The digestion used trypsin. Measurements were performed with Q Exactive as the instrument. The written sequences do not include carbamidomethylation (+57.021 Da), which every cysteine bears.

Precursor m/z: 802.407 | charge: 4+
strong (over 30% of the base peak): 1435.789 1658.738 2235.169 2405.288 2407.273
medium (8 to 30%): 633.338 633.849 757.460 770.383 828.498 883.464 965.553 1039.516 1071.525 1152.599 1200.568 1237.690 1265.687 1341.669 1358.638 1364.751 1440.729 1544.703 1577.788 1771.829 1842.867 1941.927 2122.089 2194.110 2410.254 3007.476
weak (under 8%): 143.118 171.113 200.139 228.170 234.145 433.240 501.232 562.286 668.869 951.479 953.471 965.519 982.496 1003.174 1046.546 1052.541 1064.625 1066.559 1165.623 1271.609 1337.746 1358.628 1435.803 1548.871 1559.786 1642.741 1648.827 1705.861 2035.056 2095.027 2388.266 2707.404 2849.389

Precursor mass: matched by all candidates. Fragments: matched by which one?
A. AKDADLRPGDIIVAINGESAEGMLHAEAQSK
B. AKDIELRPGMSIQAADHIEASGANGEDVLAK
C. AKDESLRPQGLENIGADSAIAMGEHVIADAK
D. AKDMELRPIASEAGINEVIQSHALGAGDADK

Option A. How many b and y ions match? 24 for A, 3 for B, 3 for C and 5 for D.

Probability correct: 99%
Peak labels: 143.12 (int. VA-CO); 171.11 (int. VA); 200.14 (b2); 234.15 (y2); 433.24 (y4); 501.23 (b5); 562.29 (y5); 770.38 (y7); 883.46 (y8); 1003.17 (y29+++); 1039.52 (b10); 1071.53 (y10); 1152.60 (b11); 1200.57 (y11); 1237.69 (a12); 1265.69 (b12); 1271.61 (y12); 1358.64 (y13); 1364.75 (b13); 1435.79 (b14); 1544.70 (y15); 1548.87 (b15); 1559.79 (y30-NH3++); 1658.74 (y16); 1771.83 (y17); 1842.87 (y18); 1941.93 (y19); 3007.48 (y29)